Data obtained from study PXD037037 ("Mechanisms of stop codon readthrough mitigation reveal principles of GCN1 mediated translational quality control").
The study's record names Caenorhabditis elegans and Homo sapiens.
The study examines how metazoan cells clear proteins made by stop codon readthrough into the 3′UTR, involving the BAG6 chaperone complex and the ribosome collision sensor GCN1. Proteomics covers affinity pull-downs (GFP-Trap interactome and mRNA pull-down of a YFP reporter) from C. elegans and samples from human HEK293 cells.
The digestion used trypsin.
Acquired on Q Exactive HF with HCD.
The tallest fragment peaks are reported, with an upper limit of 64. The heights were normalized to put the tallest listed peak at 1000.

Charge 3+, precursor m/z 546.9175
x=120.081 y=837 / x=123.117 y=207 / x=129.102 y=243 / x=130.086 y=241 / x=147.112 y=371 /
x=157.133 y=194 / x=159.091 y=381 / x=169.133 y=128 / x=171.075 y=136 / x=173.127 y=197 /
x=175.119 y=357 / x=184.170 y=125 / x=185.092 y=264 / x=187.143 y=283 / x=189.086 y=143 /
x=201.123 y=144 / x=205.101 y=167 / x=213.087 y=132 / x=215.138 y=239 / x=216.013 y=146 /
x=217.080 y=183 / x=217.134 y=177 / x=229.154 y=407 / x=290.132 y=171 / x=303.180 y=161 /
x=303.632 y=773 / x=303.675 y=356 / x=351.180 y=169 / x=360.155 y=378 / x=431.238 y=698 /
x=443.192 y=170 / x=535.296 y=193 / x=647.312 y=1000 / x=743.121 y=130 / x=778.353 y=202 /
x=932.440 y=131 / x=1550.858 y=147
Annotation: 120.081 is immonium F; 175.119 is y1; 185.092 is a2; 187.143 is internal-TL-CO; 213.087 is b2; 215.138 is internal-TL; 303.180 is y2; 360.155 is b3; 431.238 is y3; 647.312 is y5; 778.353 is y6; 932.440 is y8-H2O
Best hit: DPFDTLATMTDQQR
Chance of being right: 99%
Formula: C68H107N19O26S | Monoisotopic mass: 1637.7355 Da | Error: -3.0 ppm | Bond coverage: 7 of 13 | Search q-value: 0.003 | Neutral mass: 1637.731 Da